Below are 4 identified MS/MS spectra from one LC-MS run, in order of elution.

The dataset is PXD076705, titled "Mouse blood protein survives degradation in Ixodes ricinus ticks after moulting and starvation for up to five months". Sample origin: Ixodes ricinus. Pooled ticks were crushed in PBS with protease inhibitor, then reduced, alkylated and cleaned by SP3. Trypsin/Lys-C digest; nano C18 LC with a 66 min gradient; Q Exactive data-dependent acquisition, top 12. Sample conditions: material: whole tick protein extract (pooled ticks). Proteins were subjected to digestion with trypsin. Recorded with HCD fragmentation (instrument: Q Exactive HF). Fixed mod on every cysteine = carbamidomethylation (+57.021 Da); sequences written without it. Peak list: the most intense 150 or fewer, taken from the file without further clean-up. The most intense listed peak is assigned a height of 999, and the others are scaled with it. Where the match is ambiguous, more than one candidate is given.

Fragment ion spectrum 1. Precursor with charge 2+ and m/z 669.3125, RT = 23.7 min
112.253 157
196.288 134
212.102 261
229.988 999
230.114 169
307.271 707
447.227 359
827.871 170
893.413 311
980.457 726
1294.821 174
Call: GATQSGQNFGNTR, probability 90%
Modifications: none
Order not fixed by the main ion series: G1-T3, G6-F9, G10-R13
Annotation:
ion	m/z
b3-H2O	212.102
b3	230.114
y4	447.227
y8	893.413
y9	980.457

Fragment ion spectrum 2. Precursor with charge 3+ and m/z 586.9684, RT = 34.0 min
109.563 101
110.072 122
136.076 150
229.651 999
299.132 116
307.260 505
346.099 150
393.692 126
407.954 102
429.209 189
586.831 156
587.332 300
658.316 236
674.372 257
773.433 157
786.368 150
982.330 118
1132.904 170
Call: SRPSTEQAEVVAEEVK, probability 90%
Modifications: none
Order not fixed by the main ion series: S1-E6, V11-K16
Annotation:
ion	m/z
b7++	393.692
b8++	429.209
b6	658.316
y6	674.372
y7	773.433
b7	786.368

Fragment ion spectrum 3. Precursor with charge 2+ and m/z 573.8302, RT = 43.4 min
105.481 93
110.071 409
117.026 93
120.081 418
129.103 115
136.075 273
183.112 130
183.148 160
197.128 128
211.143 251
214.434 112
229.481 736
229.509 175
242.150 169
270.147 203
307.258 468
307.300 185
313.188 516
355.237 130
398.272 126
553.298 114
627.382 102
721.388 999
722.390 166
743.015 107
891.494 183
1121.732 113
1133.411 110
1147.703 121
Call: AALGIPAATSFK, probability 90%
Modifications: none
Order not fixed by the main ion series: A1-L3, P6-A7, A8-K12
Annotation:
ion	m/z
Imm-F	120.081
y1-H2O	129.103
internal-ALG	242.150
b4	313.188
y5	553.298
y7	721.388
y7 isotope	722.390
y9	891.494

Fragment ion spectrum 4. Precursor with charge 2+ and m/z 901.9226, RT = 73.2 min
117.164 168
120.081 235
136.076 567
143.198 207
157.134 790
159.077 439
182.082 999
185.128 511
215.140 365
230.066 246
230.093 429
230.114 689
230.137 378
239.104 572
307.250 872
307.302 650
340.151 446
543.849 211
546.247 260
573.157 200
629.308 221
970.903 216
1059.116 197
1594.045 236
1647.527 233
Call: AISDELDQTFTELTGY, probability 90%
Modifications: none
Order not fixed by the main ion series: A1-I2, S3-L13
Annotation:
ion	m/z
Imm-F	120.081
Imm-Y	136.076
a2	157.134
internal-TG	159.077
y1	182.082
b2	185.128
internal-LT	215.140
internal-QT	230.114
y2	239.104
y3	340.151